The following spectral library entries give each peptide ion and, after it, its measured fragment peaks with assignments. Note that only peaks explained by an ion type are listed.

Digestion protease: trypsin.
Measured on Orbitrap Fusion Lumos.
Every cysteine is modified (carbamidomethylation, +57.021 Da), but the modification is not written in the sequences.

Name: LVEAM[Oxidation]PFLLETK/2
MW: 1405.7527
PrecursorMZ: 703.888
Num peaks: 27
129.102 18 y1-H2O
130.086 9 y1-NH3
147.113 22 y1
185.165 76 a2
213.160 41 b2
248.161 20 y2
330.113 17 EAM[Oxidation]-H2O internal
342.204 13 b3
348.124 14 EAM[Oxidation] internal
358.214 16 PFL internal
359.196 8 y3-H2O
377.206 11 y3
413.241 10 b4
424.250 6 y7^2+
471.301 8 PFLL internal
490.288 22 y4
600.337 11 PFLLE internal
603.374 13 y5
671.888 8 parent-CH4SO^2+
847.495 100 y7
930.530 14 y8-CH4SO
994.533 13 y8
1001.571 15 y9-CH4SO
1065.563 12 y9
1095.612 6 b10-CH4SO
1130.615 26 y10-CH4SO
1194.609 22 y10
Reliability: confident

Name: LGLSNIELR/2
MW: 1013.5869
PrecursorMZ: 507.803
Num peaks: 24
143.118 12 a2
158.093 2 y1-NH3
171.113 15 b2
173.129 3 LS-CO internal
175.120 12 y1
183.113 8 LS-H2O internal
201.124 100 LS internal
202.083 2 SN internal
258.146 3 GLS internal
284.199 3 b3
288.205 17 y2
315.168 3 LSN internal
417.248 16 y3
468.247 2 b5-NH3
530.332 12 y4
627.348 3 y5-NH3
644.375 27 y5
713.397 3 y6-H2O
714.380 3 y6-NH3
731.407 85 y6
844.491 20 y7
883.498 3 y8-H2O
884.487 4 y8-NH3
901.512 71 y8
Reliability: confident

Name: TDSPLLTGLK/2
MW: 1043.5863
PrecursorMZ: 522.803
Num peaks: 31
129.103 17 y1-H2O
130.087 10 y1-NH3
143.119 12 GL-CO internal
147.113 25 y1
157.098 9 SP-CO internal
171.113 11 GL internal
183.150 14 PL-CO internal
185.093 9 SP internal
189.088 37 a2
197.129 6 LT-H2O internal
211.145 13 PL internal
215.140 8 LT internal
217.083 100 b2
260.199 5 y2
280.167 10 SPL-H2O internal
286.105 5 b3-H2O
298.178 6 SPL internal
304.115 12 b3
317.220 15 y3
371.249 49 y7^2+
405.761 19 y8-H2O^2+
414.765 12 y8^2+
418.269 37 y4
482.299 8 PLLTG internal
531.353 48 y5
595.387 5 PLLTGL internal
644.438 42 y6
741.491 93 y7
828.522 77 y8
925.545 5 y9-H2O
943.551 18 y9
Reliability: confident

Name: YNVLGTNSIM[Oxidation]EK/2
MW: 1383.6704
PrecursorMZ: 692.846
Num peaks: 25
129.102 11 y1-H2O
136.076 36 Y immonium
147.113 7 y1
186.124 5 NV-CO internal
214.119 5 NV internal
216.098 6 TN internal
250.119 7 a2
261.088 11 b2-NH3
278.115 100 b2
349.191 3 a3
377.184 26 b3
423.193 11 y3
623.305 4 y5
673.353 4 y6-CH4SO
737.360 6 y6
774.407 4 y7-CH4SO
831.428 27 y8-CH4SO
838.404 7 y7
877.415 5 y8-H2O
895.426 49 y8
944.512 27 y9-CH4SO
945.480 9 b9-NH3
1008.511 33 y9
1043.583 10 y10-CH4SO
1107.581 12 y10
Reliability: confident

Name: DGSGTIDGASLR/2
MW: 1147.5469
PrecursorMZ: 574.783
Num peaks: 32
145.061 8 a2
159.077 4 GT internal
173.056 16 b2
173.129 6 SL-CO internal
175.120 12 y1
187.145 3 TI-CO internal
201.124 4 SL internal
215.140 5 TI internal
228.099 4 SGT-H2O internal
232.094 6 a3
242.078 9 b3-H2O
246.109 4 SGT internal
260.089 8 b3
288.204 3 y2
299.100 9 b4-H2O
375.237 9 y3
400.148 19 b5-H2O
418.158 5 b5
436.237 7 y9-H2O^2+
446.274 5 y4
479.753 4 y10-H2O^2+
503.295 61 y5
513.235 5 b6-H2O
565.779 3 parent-H2O^2+
600.310 3 y6-H2O
618.323 100 y6
731.407 59 y7
832.454 32 y8
871.464 7 y9-H2O
889.476 36 y9
958.495 3 y10-H2O
976.507 5 y10
Reliability: confident

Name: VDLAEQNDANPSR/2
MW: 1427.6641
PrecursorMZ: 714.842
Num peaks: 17
175.118 44 y1
185.128 18 LA internal
215.103 53 b2
229.118 23 DL internal
300.157 27 DLA internal
328.187 50 b3
342.177 22 y3-NH3
359.205 100 y3
473.249 42 y4
487.175 20 EQND internal
544.286 46 y5
659.312 33 y6
773.350 63 y7
884.383 23 y8-NH3
901.411 72 y8
1030.457 79 y9
1101.492 90 y10
Reliability: confident